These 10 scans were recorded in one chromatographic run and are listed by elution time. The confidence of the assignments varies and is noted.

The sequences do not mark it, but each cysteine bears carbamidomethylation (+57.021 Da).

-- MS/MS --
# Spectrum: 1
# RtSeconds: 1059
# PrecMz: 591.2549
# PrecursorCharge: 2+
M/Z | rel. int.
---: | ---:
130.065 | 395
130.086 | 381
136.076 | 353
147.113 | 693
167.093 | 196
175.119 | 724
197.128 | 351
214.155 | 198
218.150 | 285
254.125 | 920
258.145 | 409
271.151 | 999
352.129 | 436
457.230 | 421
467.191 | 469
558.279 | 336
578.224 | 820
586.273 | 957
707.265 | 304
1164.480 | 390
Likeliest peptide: none found

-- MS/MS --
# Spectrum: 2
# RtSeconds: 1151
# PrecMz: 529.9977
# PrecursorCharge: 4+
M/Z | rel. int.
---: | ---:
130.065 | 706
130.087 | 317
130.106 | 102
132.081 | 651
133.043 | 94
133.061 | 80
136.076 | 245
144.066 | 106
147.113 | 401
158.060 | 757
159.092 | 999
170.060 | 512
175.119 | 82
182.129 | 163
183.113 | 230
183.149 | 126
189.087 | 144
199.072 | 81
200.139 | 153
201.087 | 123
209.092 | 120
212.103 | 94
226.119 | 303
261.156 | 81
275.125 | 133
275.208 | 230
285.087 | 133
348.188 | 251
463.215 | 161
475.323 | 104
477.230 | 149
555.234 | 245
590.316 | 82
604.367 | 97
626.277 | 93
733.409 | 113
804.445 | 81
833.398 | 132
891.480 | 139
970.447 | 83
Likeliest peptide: WDTNKLDHHTDKYDSNK (strong)
Modifications: none | Molecular formula: C91H133N27O32 | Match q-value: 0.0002 | Residues the ladder does not order: W1-H9, T10-K12
Assigned peaks:
147.113: y1
261.156: y2
348.188: y3
463.215: y4
626.277: y5
970.447: y8
130.087: y1-NH3
136.076: imm(Y)
159.092: imm(W)

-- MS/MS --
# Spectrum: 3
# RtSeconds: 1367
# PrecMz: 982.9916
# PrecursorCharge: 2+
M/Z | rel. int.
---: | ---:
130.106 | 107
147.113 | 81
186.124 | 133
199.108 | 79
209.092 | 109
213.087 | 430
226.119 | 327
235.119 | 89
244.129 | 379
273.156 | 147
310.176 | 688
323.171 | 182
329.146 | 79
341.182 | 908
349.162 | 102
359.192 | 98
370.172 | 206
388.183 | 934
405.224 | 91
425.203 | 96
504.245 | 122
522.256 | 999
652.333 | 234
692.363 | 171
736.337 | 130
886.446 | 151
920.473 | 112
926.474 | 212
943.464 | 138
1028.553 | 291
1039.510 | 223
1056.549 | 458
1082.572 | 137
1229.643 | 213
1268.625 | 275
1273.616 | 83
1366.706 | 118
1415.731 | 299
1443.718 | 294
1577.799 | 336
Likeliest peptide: SGKDPNHFRPHGLPDKY (very strong)
Modifications: none | Molecular formula: C88H129N27O25 | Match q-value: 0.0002 | Residues the ladder does not order: S1-K3, P5-N6, P10-H11, G12-L13, K16-Y17
Assigned peaks:
310.176: y2
425.203: y3
522.256: y4
692.363: y6
926.474: y8
1082.572: y9
1229.643: y10
1366.706: y11
1577.799: y13
273.156: b3
388.183: b4
736.337: b7
1039.510: b9
1273.616: b11
1443.718: b13
504.245: y4-H2O
370.172: b4-H2O
1415.731: a13
186.124: GK internal
213.087: DP internal
235.119: PH internal
244.129: KD internal
341.182: KDP internal
349.162: PNH internal
405.224: PHGL internal
652.333: PNHFR internal

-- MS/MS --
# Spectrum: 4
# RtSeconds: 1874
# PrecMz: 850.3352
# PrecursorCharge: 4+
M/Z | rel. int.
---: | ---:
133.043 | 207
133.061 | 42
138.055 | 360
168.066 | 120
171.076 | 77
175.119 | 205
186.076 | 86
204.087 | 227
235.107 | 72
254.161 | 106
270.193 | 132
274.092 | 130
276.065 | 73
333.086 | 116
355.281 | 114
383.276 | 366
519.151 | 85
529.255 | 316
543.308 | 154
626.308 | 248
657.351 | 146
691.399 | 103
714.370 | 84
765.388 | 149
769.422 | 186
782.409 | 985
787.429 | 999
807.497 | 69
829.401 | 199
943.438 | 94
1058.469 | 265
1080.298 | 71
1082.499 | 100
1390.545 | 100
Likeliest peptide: RLLCNGDNDCGDFSDEDDCENDPRPPCR (strong)
Modifications: only the fixed ones | Molecular formula: C131H200N44O55S4 | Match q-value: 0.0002 | Residues the ladder does not order: R1-L2, C10-D12, F13-D22, P23-R24, P25-C27
Assigned peaks:
175.119: y1
529.255: y4
782.409: y6
270.193: b2
383.276: b3
543.308: b4
657.351: b5
714.370: b6
829.401: b7
943.438: b8
1058.469: b9
1390.545: b12
765.388: y6-NH3
355.281: a3
235.107: FS internal
254.161: PR internal
276.065: DC internal
333.086: DCG internal
519.151: DCEN internal
133.043: imm(C(cam))

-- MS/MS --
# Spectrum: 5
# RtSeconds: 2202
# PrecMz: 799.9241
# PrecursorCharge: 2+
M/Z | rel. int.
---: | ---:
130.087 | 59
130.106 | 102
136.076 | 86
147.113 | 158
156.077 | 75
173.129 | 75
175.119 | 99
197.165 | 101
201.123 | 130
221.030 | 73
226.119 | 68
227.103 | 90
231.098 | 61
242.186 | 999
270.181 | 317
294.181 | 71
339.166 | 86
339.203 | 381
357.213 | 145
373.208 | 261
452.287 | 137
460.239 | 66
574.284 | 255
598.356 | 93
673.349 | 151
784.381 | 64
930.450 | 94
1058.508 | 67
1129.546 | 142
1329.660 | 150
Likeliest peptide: unknown

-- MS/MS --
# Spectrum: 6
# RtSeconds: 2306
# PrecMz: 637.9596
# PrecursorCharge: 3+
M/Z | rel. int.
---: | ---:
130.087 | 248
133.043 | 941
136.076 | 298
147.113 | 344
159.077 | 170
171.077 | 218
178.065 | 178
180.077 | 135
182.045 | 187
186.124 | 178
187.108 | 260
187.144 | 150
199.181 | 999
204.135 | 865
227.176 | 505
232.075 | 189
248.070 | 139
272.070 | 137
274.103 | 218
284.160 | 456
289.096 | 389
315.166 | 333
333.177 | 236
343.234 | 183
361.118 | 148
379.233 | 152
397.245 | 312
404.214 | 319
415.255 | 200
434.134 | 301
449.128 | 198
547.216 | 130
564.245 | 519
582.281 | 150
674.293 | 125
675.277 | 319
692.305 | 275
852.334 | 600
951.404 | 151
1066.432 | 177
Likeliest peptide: LLSTLCSADVCQCAEGK (very strong)
Modifications: only the fixed ones | Molecular formula: C76H130N22O29S3 | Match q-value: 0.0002 | Residues the ladder does not order: S3-T4, L5-A8
Assigned peaks:
147.113: y1
204.135: y2
333.177: y3
404.214: y4
564.245: y5
692.305: y6
852.334: y7
951.404: y8
1066.432: y9
227.176: b2
415.255: b4
130.087: y1-NH3
186.124: y2-H2O
187.108: y2-NH3
315.166: y3-H2O
547.216: y5-NH3
674.293: y6-H2O
675.277: y6-NH3
397.245: b4-H2O
199.181: a2
159.077: SA internal
232.075: CA internal
248.070: CS internal
274.103: SAD internal
289.096: CQ internal
361.118: CAE internal
434.134: CSAD internal
449.128: CQC internal
133.043: imm(C(cam))

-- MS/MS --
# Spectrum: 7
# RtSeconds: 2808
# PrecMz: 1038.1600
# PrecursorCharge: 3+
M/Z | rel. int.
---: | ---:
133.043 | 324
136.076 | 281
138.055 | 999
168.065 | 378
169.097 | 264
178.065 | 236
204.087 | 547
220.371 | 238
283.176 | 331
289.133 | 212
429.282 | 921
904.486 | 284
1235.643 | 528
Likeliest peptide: CKDLLGGGVSVEDCCLNPAYAFQEPGKK (weak)
Assigned peaks:
429.282: y4
904.486: y8
1235.643: y11
289.133: b2
133.043: a1
169.097: PA internal
283.176: PGK internal
136.076: imm(Y)

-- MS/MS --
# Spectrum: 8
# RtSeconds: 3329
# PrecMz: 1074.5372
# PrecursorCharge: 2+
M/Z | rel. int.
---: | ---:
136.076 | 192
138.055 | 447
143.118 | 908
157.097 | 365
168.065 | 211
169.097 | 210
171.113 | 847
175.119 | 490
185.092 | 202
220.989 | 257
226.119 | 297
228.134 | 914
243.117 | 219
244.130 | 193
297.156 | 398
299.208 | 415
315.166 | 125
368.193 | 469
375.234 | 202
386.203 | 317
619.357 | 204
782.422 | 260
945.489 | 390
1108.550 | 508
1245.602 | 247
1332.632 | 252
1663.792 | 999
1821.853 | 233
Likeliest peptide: AVGVSAPSFSHYYYMILSR (very strong)
Modifications: none | Molecular formula: C100H146N24O27S | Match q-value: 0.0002 | Residues the ladder does not order: A1-V2, S5-A6, P7-F9, M15-I16, L17-S18
Assigned peaks:
175.119: y1
375.234: y3
619.357: y5
782.422: y6
945.489: y7
1108.550: y8
1245.602: y9
1332.632: y10
1663.792: y13
1821.853: y15
171.113: b2
228.134: b3
143.118: a2
157.097: VG internal
169.097: AP internal
185.092: PS internal
226.119: GVS-H2O internal
244.130: GVS internal
315.166: GVSA internal
136.076: imm(Y)

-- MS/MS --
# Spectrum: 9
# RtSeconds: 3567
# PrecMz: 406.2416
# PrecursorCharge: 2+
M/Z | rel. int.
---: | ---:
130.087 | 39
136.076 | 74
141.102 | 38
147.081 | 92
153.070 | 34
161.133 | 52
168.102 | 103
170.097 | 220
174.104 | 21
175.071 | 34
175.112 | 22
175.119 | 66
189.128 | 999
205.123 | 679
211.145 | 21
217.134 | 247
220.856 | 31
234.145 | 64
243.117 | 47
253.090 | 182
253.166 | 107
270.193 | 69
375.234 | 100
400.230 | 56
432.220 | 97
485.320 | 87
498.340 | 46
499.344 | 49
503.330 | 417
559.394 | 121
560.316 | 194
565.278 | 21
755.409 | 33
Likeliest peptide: none found

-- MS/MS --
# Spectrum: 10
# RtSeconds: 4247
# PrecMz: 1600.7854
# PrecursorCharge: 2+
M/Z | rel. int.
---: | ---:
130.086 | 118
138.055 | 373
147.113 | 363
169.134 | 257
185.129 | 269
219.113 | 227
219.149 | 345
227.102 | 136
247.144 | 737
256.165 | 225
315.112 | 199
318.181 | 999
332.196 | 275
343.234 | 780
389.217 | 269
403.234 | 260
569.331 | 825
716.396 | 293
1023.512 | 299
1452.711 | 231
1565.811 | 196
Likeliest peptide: VFALAPGCGTTSDSTVALGCLVSGYFPEPVK (strong)
Modifications: only the fixed ones | Molecular formula: C143H222N34O45S2 | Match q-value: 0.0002 | Residues the ladder does not order: V1-F2, L4-A17, G19-V22, S23-Y25, P27-E28, P29-V30
Assigned peaks:
147.113: y1
343.234: y3
569.331: y5
716.396: y6
1023.512: y9
1452.711: y13
1565.811: y14
247.144: b2
318.181: b3
130.086: y1-NH3
219.149: a2
185.129: AL internal
219.113: FA internal
227.102: PE internal
256.165: ALA internal
315.112: PGC internal
332.196: FAL internal
403.234: FALA internal

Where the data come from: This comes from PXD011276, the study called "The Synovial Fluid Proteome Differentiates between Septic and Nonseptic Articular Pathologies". Sample: Equus caballus. The sample: material: synovial fluid; health: healthy; collection: post mortem, abattoir; extract: ProteoMiner low-abundance protein enrichment, on-bead tryptic digest. Proteolytic enzyme: trypsin. MS used: Q Exactive.